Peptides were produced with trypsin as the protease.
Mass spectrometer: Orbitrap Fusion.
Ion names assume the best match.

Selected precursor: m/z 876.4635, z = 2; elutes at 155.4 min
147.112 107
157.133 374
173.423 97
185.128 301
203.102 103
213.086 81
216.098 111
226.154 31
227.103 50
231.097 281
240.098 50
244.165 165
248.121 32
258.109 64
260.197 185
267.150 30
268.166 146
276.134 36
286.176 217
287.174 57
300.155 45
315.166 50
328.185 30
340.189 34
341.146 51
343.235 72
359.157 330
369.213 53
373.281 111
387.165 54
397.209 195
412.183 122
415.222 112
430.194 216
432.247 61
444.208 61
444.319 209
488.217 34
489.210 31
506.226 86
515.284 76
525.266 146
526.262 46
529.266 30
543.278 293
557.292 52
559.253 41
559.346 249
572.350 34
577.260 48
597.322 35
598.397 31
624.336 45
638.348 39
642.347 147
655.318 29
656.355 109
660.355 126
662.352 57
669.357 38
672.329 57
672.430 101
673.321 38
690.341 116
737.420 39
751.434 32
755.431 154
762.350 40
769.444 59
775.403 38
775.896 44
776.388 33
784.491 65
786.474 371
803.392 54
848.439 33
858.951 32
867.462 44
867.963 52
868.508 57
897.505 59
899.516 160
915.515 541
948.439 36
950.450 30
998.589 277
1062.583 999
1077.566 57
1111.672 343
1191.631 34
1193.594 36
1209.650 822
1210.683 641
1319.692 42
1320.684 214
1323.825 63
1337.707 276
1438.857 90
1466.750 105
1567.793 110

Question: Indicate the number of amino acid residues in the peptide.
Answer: A total of 15 residues.

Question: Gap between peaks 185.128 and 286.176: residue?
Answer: The difference is 101.048, which corresponds to threonine (T), residue mass 101.048.

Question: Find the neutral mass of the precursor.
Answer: 1750.912 Da; that is (m/z − 1.00728) times 2.

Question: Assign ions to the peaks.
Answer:
- 147.112: y1
- 260.197: y2
- 373.281: y3
- 444.319: y4
- 559.346: y5
- 672.430: y6
- 786.474: y7
- 915.515: y8
- 1062.583: y9
- 1209.650: y10
- 1337.707: y11
- 669.357: y11²⁺
- 1466.750: y12
- 1567.793: y13
- 185.128: b2
- 286.176: b3
- 415.222: b4
- 543.278: b5
- 690.341: b6
- 1193.594: b10
- 769.444: y7-NH3
- 897.505: y8-H2O
- 1191.631: y10-H2O
- 1319.692: y11-H2O
- 1320.684: y11-NH3
- 660.355: y11-H2O²⁺
- 775.403: y13-H2O²⁺
- 775.896: y13-NH3²⁺
- 268.166: b3-H2O
- 397.209: b4-H2O
- 525.266: b5-H2O
- 672.329: b6-H2O
- 673.321: b6-NH3
- 948.439: b8-H2O
- 157.133: a2
- 515.284: a5
- 662.352: a6
- 867.462: prec-H2O²⁺
- 203.102: int. TE-CO
- 213.086: int. TE-H2O
- 231.097: int. TE
- 240.098: int. EQ-H2O
- 258.109: int. EQ
- 276.134: int. QF
- 300.155: int. IDA
- 341.146: int. TEQ-H2O
- 359.157: int. TEQ
- 506.226: int. TEQF
- 867.963: prec-H2O²⁺+i

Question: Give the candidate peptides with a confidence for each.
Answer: AITEQFFENIDALLK (0.99)
Likely interfering peptide: SGAVDIVIVDSVAALVPK/2 at m/z 877.01, with b3 216.098, y2 244.165, b4 315.166, y3 343.235, b5 430.194, y6 598.397, b7 642.347, b8 755.431, y8 784.491, y9 899.516, y10 998.589, y11 1111.672, y13 1323.825, y14 1438.857